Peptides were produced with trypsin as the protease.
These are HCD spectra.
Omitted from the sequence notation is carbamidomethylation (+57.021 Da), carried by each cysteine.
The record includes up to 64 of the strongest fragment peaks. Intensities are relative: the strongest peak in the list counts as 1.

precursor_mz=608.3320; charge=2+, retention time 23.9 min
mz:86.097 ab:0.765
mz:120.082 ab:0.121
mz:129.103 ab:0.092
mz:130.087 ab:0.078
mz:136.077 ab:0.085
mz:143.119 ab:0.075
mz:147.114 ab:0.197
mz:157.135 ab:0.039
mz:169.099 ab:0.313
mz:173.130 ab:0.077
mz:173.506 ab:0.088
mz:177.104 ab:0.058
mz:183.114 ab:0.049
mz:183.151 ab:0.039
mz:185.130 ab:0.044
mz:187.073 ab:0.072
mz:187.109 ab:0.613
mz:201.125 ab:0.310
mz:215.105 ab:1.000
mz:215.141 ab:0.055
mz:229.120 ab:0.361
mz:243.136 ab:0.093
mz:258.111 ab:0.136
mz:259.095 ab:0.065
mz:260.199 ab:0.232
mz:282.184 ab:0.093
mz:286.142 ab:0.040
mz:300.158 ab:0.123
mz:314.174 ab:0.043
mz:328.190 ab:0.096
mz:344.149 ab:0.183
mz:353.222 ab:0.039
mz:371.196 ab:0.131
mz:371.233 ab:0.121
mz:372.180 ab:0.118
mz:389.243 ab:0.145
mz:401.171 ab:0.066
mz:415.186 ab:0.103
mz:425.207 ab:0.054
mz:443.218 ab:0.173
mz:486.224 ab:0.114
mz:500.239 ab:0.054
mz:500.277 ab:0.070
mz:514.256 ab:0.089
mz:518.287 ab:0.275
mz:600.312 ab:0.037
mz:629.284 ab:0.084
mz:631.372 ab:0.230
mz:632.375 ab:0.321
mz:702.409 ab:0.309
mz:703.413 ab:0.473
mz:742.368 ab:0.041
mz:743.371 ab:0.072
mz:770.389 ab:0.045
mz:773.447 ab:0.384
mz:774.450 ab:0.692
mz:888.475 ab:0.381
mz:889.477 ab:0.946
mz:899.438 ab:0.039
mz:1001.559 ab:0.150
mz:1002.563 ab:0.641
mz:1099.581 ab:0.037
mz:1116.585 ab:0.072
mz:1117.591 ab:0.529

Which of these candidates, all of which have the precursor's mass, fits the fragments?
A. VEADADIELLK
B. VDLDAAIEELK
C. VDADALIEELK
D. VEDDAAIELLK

Choice B (VDLDAAIEELK).

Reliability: 99%
Assignments: immonium L/I 86.097, y1-H2O 129.103, y1-NH3 130.087, y1 147.114, int. AI-CO 157.135, int. AI 185.130, int. DA 187.073, a2 187.109, int. DL-CO 201.125, b2 215.105, int. IE-CO 215.141, int. DL 229.120, int. IE 243.136, int. DAA 258.111, int. EE 259.095, y2 260.199, int. LDA 300.158, int. AIE 314.174, b3 328.190, int. DLD 344.149, int. LDAA 371.196, y3-H2O 371.233, int. IEE 372.180, y3 389.243, int. DLDA 415.186, b4-H2O 425.207, b4 443.218, y4-H2O 500.277, b5 514.256, y4 518.287, y5 631.372, y6 702.409, y7 773.447, y8 888.475, y9 1001.559, y10 1116.585